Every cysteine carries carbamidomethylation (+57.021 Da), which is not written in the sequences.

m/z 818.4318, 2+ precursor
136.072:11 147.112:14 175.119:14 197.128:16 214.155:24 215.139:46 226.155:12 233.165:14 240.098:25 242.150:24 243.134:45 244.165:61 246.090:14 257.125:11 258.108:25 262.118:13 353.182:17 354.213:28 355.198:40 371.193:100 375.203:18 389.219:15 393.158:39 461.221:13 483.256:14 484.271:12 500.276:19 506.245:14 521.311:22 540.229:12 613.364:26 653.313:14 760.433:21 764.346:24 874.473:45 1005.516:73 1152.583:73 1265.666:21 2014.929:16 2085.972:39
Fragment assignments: y(1)+ at 147.112; y(2)+ at 244.165; y(4)+ at 500.276; y(5)+ at 613.364; y(6)+ at 760.433; y(7)+ at 874.473; y(8)+ at 1005.516; y(9)+ at 1152.583; y(10)+ at 1265.666; b(2)+ at 243.134; b(3)+ at 371.193; b(4)+ at 484.271; y(2)-H2O+ at 226.155; y(3)-H2O+ at 354.213; y(3)-NH3+ at 355.198; y(4)-NH3+ at 483.256; b(3)-H2O+ at 353.182; a(2)+ at 215.139; internal QL-CO at 214.155; internal EQ-H2O at 240.098; internal QL at 242.150; internal MN at 246.090; internal QQ at 257.125; internal EQ at 258.108; internal NF at 262.118; internal NFL at 375.203; internal QLF at 389.219; internal FMN at 393.158; internal LFMN at 506.245; internal FMNF at 540.229
Sequence: IEQLFMNFLQQPK
Probability: 0.99
Next best: nothing close
Modifications: none
Molecular formula: C76H118N18O20S
Calculated monoisotopic mass: 1634.8490 Da
Error: -0.0 ppm
Matched intensity: 83%
Bonds covered: 10 of 12
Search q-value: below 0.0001

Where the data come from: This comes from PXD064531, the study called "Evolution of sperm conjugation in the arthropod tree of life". Experimental condition: organism: Cuerna striata; material: spermatostyles (pooled from several males); extract: SDS-PAGE gel slice, in-gel tryptic digest; fraction: gel slice 2. Protein cleavage by trypsin. The data come from Orbitrap Fusion Lumos.